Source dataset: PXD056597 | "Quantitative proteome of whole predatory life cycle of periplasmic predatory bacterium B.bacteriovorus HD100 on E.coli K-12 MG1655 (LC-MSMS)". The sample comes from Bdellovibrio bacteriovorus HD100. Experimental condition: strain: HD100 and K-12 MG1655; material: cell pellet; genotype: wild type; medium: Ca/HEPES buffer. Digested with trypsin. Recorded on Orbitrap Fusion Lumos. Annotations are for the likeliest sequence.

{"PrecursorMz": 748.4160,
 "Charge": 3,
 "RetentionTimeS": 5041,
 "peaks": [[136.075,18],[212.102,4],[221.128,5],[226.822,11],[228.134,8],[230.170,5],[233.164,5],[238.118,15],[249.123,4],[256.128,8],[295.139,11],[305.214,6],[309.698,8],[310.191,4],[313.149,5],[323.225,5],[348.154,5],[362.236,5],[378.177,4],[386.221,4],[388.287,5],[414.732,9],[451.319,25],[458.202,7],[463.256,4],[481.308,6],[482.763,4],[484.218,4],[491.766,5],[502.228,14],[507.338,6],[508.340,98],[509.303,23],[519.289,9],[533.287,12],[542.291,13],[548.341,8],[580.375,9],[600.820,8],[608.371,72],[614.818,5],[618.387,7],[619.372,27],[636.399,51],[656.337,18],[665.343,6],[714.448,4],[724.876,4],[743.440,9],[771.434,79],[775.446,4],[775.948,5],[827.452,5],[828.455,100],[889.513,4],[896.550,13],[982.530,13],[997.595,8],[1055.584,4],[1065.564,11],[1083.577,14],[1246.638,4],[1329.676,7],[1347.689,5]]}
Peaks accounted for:
y1 451.319
y2 508.340
y3 636.399
y5 896.550
y6 997.595
b1 362.236
b2 509.303
b3 608.371
b4 771.434
b5 828.455
b7 982.530
b8 1083.577
b9 1246.638
b10 1347.689
y3-H2O 618.387
y3-NH3 619.372
y3-NH3^2 310.191
b8-H2O 1065.564
b10-H2O 1329.676
a2 481.308
a3 580.375
a4 743.440
a8 1055.584
internal GPG 212.102
internal TF-CO 221.128
internal PGT-H2O 238.118
internal TF 249.123
internal PGT 256.128
internal GPGT 313.149
Imm-Y 136.075
tag ion 305.214
First choice: [TMTpro]-GFVYGPGTYTFLQGK[TMTpro], probability 0.99
Modified residues: a TMTpro tag on the N-terminus and a TMTpro tag on K15
Elemental formula: C95[13C]14H161N19[15N]4O27
Calculated monoisotopic mass: 2242.2283 Da
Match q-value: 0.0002
From protein: Methionyl-tRNA formyltransferase (fmt, Q6MJL7)
Protein positions: 231-245
Taxon: Bdellovibrio bacteriovorus
Neutral mass: 2242.226 Da
Order not fixed by the main ion series: P6-G7, F11-L12